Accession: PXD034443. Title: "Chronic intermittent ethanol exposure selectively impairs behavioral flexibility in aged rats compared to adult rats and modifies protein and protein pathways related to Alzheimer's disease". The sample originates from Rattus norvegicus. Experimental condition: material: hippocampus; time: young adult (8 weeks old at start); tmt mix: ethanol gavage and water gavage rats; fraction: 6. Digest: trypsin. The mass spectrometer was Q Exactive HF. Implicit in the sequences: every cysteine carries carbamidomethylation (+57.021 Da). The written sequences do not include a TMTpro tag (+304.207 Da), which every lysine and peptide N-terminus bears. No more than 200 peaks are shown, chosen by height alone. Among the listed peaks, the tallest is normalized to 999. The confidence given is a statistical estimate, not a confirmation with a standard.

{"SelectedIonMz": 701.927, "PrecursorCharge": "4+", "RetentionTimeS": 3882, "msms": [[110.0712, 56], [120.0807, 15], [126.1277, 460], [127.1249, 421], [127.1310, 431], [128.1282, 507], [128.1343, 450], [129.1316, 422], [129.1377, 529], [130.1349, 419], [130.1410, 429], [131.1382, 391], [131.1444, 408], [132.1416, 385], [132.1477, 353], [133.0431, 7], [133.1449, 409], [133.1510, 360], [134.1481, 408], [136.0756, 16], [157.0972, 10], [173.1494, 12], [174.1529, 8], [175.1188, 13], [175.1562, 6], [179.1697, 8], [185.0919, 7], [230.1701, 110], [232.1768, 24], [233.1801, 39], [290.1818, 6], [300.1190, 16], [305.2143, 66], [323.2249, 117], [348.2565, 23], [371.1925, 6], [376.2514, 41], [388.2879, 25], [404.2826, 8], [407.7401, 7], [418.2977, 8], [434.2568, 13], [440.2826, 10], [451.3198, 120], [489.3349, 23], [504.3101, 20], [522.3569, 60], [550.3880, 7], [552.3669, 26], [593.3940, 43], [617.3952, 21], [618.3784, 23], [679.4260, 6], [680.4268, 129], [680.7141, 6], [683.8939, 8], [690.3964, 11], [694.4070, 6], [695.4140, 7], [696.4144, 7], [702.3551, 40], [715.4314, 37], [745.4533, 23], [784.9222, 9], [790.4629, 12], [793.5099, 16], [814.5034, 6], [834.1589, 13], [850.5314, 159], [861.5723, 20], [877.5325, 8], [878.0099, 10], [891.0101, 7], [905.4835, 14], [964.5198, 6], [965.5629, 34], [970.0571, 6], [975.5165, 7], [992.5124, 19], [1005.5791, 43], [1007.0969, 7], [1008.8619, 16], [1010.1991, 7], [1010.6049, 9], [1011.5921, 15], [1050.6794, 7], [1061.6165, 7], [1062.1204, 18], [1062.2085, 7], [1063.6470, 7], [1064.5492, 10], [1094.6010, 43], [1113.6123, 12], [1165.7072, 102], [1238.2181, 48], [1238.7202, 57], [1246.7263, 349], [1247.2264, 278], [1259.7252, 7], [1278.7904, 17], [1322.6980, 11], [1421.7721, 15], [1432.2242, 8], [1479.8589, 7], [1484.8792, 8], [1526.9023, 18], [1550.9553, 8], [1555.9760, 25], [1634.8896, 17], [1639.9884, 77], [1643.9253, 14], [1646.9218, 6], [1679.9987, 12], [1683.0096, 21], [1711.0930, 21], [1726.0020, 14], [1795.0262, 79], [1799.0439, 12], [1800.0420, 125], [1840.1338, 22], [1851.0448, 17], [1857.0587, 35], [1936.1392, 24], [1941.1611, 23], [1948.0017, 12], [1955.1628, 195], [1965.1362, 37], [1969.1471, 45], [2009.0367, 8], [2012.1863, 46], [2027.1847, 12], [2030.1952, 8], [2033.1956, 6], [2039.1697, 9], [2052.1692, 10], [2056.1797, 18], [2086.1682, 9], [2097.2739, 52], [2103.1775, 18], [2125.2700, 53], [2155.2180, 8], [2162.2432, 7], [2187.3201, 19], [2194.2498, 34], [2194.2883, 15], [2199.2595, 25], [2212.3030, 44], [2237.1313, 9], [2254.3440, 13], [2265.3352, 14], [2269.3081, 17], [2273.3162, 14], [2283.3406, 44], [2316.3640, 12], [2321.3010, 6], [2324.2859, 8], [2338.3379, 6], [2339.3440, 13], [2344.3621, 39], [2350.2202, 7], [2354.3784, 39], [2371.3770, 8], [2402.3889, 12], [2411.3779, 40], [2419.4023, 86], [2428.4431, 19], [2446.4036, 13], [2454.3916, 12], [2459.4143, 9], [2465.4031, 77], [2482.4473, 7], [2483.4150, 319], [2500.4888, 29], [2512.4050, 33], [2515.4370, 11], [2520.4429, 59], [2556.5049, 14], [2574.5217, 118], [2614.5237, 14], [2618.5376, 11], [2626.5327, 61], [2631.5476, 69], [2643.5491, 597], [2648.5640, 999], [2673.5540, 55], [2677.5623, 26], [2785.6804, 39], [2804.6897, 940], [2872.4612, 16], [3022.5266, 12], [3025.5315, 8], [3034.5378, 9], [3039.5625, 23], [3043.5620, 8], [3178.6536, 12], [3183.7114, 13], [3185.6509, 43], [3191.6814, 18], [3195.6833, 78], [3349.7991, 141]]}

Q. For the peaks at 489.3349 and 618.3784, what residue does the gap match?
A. gap=129.0435; residue=glutamate (E); residue mass=129.0426

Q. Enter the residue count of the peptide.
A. 15 amino acid residues.

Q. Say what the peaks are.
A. 451.3198 (y1), 522.3569 (y2), 593.3940 (y3), 680.4268 (y4), 793.5099 (y5), 850.5314 (y6), 965.5629 (y7), 1094.6010 (y8), 1526.9023 (y9), 1639.9884 (y10), 878.0099 (y11(2+)), 2187.3201 (y12), 2316.3640 (y13), 376.2514 (b1), 489.3349 (b2), 618.3784 (b3), 1050.6794 (b4), 1165.7072 (b5), 1278.7904 (b6), 1711.0930 (b7), 1840.1338 (b8), 1955.1628 (b9), 2012.1863 (b10), 2125.2700 (b11), 2212.3030 (b12), 2283.3406 (b13), 2354.3784 (b14), 2194.2883 (b12-18), 2265.3352 (b13-18), 348.2565 (a1), 2097.2739 (a11), 2804.6897 (p), 305.2143 (cleaved tag), 126.1277 (reporter), 127.1249 (reporter), 127.1310 (reporter), 128.1282 (reporter), 128.1343 (reporter), 129.1316 (reporter), 129.1377 (reporter), 130.1349 (reporter), 130.1410 (reporter), 131.1382 (reporter), 131.1444 (reporter), 132.1416 (reporter), 132.1477 (reporter), 133.1449 (reporter), 133.1510 (reporter), 134.1481 (reporter)

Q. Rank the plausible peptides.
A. AIEKN[Deamidated]LKEDGISAAK
Estimated probability: 99%
Next best: none in contention

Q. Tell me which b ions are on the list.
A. b1, b2, b3, b4, b5, b6, b7, b8, b9, b10, b11, b12, b13 and b14.

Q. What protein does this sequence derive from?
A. Guanine nucleotide-binding protein G(o) subunit alpha (Gnao1, P59215), residues 18 to 32.

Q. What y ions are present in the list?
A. y1, y2, y3, y4, y5, y6, y7, y8, y9, y10, y11, y12 and y13.